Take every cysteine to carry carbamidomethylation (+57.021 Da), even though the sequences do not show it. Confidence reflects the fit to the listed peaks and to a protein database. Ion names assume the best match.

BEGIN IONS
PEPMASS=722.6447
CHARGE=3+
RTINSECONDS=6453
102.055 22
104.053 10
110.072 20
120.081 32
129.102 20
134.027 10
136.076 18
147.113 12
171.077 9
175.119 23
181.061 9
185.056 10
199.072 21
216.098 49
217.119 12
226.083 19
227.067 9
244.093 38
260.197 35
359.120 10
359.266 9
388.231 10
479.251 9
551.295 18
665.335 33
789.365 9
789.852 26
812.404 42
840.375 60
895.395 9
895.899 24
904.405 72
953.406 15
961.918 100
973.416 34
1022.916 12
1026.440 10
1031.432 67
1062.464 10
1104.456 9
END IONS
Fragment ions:
102.055	immonium E
104.053	immonium M
120.081	immonium F
136.076	immonium Y
175.119	y1
216.098	a2
226.083	b2-18
227.067	b2-17
244.093	b2
359.120	b3
388.231	y3
551.295	y4
789.852	y12^2
840.375	y13^2
895.395	y14-18^2
895.899	y14-17^2
904.405	y14^2
953.406	y15-17^2
961.918	y15^2
973.416	y7
1026.440	y16^2
1062.464	b9
1104.456	y8
Match: NEDQTGRFNMCFN(deam)YNVR
Confidence: 55%
Alternative assignments: NEDQTGRFN(deam)MCFNYNVR - 40%
Source protein: Mucin-5B (MUC5B, Q9HC84)
Position in protein: 1859-1875

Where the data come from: The sample was taken from Homo sapiens. Recorded for this sample: material: stimulated saliva; extract: LysC and trypsin digest; method: nano-LC C18 reversed phase, Q Exactive HF, top12 DDA HCD. Peptides were generated by digestion with trypsin. Peptides were fragmented with HCD.